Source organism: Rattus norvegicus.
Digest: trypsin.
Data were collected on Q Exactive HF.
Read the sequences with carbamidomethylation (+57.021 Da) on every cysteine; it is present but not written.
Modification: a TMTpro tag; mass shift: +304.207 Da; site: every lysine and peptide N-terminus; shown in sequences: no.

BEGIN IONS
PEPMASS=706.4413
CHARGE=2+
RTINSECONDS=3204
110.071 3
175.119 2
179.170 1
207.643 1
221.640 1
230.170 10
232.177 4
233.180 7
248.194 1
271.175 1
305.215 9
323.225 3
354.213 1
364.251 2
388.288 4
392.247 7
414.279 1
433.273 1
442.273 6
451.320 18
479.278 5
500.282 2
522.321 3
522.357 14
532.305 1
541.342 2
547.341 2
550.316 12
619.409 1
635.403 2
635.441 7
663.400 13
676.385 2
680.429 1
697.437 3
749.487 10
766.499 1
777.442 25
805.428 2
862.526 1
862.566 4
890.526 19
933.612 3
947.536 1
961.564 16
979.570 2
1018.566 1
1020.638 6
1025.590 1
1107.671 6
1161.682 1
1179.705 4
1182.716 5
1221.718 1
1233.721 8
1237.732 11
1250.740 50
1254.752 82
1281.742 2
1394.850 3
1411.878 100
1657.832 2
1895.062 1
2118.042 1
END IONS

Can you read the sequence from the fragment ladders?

At charge 2+, a precursor m/z of 706.4413 gives a neutral mass of 1410.868 Da.

y series, reading in from the C-terminus, initial value water plus a proton (19.018):
y1 451.320: +432.302 = K(+304.21)
y2 522.357: +71.037 = A
y3 635.441: +113.084 = L/I
y4 749.487: +114.046 = N
y5 862.566: +113.079 = L/I
y6 933.612: +71.046 = A
y7 1020.638: +87.026 = S
Last y -> MH+ (whole peptide): 391.24 = S with the terminal +304.21

Stepping through the b ions from the N-terminus, beginning from a proton (1.007):
b1 392.247: +391.240 = S with the terminal +304.21
b2 479.278: +87.031 = S
b3 550.316: +71.038 = A
b4 663.400: +113.084 = L/I
b5 777.442: +114.042 = N
b6 890.526: +113.084 = L/I
b7 961.564: +71.038 = A
Subtracting water and the last b ion from MH+: 432.30 = K(+304.21)

Match: SSALNLAK, calculated mass 1410.869 Da. The masses do not tell L from I, so that choice is not read from the ladders.

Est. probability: 0.99
Fragment ions: 305.215 tag ion, 364.251 a1, 392.247 b1, 451.320 y1, 479.278 b2, 522.321 a3, 522.357 y2, 532.305 b3-H2O, 550.316 b3, 635.403 a4, 635.441 y3, 663.400 b4, 697.437 precursor-H2O^2+, 749.487 y4, 777.442 b5, 862.526 a6, 862.566 y5, 890.526 b6, 933.612 y6, 961.564 b7, 1020.638 y7, 1411.878 precursor